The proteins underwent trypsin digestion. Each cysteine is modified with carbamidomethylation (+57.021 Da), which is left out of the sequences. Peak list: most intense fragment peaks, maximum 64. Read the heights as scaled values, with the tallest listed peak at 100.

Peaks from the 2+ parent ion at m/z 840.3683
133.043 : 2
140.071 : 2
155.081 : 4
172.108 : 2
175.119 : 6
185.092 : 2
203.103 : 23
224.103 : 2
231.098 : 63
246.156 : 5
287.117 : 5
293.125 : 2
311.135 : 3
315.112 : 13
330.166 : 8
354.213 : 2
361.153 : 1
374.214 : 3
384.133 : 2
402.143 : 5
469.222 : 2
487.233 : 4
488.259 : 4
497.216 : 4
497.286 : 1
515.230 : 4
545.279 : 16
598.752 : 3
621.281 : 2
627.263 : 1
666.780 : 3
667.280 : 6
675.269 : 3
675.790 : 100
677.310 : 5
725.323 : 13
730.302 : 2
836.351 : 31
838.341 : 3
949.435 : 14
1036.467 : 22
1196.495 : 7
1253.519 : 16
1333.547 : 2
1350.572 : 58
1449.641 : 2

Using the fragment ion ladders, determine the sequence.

The precursor at m/z 840.3683, charge 2+, has a neutral mass of 1678.722 Da.

y ladder as read from the C-terminus, with water plus a proton (19.018) as the base:
y1 175.119: +156.101 = R
y2 246.156: +71.037 = A
y3 374.214: +128.058 = Q
y4 488.259: +114.045 = N
y5 545.279: +57.020 = G
y7 836.351: +291.072 = a gap that could be C(+57.02) + M
y8 949.435: +113.084 = L/I
y9 1036.467: +87.032 = S
y10 1196.495: +160.028 = C(+57.02)
y11 1253.519: +57.024 = G
y12 1350.572: +97.053 = P
y13 1449.641: +99.069 = V
Last y ion to whole peptide (MH+): 230.09 = a gap that could be E + T

Series: b; read from: N-terminus; start: a proton (1.007):
b2 231.098: +230.091 = a gap that could be E + T, or M + V
b3 330.166: +99.068 = V

From these steps alone: [gap 230.091]VPGCSL[gap 291.072]GNQAR. Each L may be isoleucine.

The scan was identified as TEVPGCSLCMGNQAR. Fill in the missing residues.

TE weighs 230.090, for the gap of 230.091.
C[Carbamidomethyl]M weighs 291.071, for the gap of 291.072.
Calculated mass 1678.723 Da; observed 1678.722 Da.

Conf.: 0.99
What each peak is: 675.790 = y12^2; 231.098 = b2; 1350.572 = y12; 836.351 = y7; 203.103 = a2; 1036.467 = y9; 1253.519 = y11; 545.279 = y5; 949.435 = y8; 725.323 = y13^2; 315.112 = internal PGC; 330.166 = b3; 1196.495 = y10; 175.119 = y1; 667.280 = y12-17^2; 246.156 = y2; 402.143 = internal PGCS; 515.230 = internal PGCSL; 155.081 = internal PG; 488.259 = y4; 598.752 = y10^2; 666.780 = y12-18^2; 374.214 = y3; 1333.547 = y12-17; 133.043 = imm. C(cam); 1449.641 = y13; 627.263 = y11^2; 361.153 = internal CSL